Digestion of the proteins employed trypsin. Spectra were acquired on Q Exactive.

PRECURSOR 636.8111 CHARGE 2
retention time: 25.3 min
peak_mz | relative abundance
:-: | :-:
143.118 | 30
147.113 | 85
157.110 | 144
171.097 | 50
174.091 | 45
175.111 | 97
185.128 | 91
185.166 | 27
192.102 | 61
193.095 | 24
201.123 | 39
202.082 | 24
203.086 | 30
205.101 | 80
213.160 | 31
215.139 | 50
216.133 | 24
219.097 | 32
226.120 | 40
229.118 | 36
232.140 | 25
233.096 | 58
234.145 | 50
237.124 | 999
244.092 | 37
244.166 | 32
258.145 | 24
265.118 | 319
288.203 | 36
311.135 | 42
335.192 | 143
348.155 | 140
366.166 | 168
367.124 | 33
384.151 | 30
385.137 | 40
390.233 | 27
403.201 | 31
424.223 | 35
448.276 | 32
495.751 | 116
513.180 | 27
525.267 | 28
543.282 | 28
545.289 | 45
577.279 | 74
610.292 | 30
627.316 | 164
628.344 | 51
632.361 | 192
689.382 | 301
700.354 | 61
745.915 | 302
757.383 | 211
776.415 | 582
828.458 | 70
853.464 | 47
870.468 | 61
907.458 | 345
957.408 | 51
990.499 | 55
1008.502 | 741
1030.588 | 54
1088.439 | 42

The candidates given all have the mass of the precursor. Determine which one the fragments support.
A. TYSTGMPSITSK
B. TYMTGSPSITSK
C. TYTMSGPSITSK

Best fit: C
Compare the matched b and y ions: 7 for A, 8 for B and 11 for C.

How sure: 99%
Interpreted peaks: 147.11 (y1), 201.12 (int SI), 205.10 (int TM-CO), 215.14 (int IT), 216.13 (y2-H2O), 233.10 (int TM), 234.15 (y2), 237.12 (a2), 265.12 (b2), 335.19 (y3), 348.16 (b3-H2O), 366.17 (b3), 448.28 (y4), 495.75 (y10-H2O 2+), 577.28 (y11-H2O 2+), 632.36 (y6), 689.38 (y7), 776.42 (y8), 907.46 (y9), 990.50 (y10-H2O), 1008.50 (y10)